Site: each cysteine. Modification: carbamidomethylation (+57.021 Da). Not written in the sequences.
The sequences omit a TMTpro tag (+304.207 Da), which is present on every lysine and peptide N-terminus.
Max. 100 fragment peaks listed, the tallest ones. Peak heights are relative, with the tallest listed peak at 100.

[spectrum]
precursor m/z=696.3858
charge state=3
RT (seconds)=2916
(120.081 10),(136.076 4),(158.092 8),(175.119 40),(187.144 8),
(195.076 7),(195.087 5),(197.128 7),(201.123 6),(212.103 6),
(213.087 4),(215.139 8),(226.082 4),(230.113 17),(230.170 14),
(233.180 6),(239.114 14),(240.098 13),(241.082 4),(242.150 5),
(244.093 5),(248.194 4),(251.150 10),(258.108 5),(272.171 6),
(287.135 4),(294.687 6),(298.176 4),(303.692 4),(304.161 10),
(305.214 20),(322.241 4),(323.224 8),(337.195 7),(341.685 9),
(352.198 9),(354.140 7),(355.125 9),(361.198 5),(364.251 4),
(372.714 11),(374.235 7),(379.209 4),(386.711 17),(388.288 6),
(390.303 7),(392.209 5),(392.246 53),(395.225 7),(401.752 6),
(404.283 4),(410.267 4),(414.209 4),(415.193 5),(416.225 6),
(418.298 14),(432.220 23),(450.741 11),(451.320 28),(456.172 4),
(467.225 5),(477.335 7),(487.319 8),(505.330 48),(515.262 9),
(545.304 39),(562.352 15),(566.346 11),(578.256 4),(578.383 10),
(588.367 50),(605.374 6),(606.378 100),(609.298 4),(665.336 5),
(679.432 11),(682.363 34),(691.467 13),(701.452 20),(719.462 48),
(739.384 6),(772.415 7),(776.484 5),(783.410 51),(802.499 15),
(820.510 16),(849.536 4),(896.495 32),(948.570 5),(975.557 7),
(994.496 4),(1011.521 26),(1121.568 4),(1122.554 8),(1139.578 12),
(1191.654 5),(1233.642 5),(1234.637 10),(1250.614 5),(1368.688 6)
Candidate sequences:
1) SLTLTQQDITHLQER (99%)
Molecular formula: C83[13C]7H152N24[15N]2O30
Theoretical neutral mass: 2086.1343 Da
Share of listed intensity explained: 70%
Backbone bonds with an ion: 14 of 14
From protein: SRSF protein kinase 1 (Srpk1, A0A9K3Y6Q8)
Location: 434-448
Organism: Rattus norvegicus
Order taken from the database: none
Identified fragments:
175.119 y1
304.161 y2
432.220 y3
545.304 y4
682.363 y5
341.685 y5²⁺
783.410 y6
392.209 y6²⁺
896.495 y7
1011.521 y8
1139.578 y9
1368.688 y11
392.246 b1
505.330 b2
606.378 b3
719.462 b4
820.510 b5
948.570 b6
1191.654 b8
158.092 y1-NH3
287.135 y2-NH3
414.209 y3-H2O
415.193 y3-NH3
665.336 y5-NH3
994.496 y8-NH3
1121.568 y9-H2O
1122.554 y9-NH3
1250.614 y10-NH3
487.319 b2-H2O
588.367 b3-H2O
701.452 b4-H2O
802.499 b5-H2O
364.251 a1
477.335 a2
578.383 a3
691.467 a4
187.144 LT-CO internal
197.128 LT-H2O internal
212.103 TQ-H2O internal
215.139 LT internal
230.113 TQ internal
239.114 TH internal
240.098 QE-H2O internal
242.150 LQ internal
244.093 QD internal
251.150 HL internal
258.108 QE internal
352.198 ITH internal
379.209 HLQ internal
467.225 DITH internal
305.214 intact tag

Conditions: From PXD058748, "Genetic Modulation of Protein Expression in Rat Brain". Organism(s): Rattus norvegicus. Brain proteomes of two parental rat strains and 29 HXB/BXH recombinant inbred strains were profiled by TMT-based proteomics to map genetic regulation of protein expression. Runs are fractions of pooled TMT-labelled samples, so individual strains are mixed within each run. Experimental condition: material: whole brain. Proteolysis: trypsin. Measured on Orbitrap Fusion (HCD).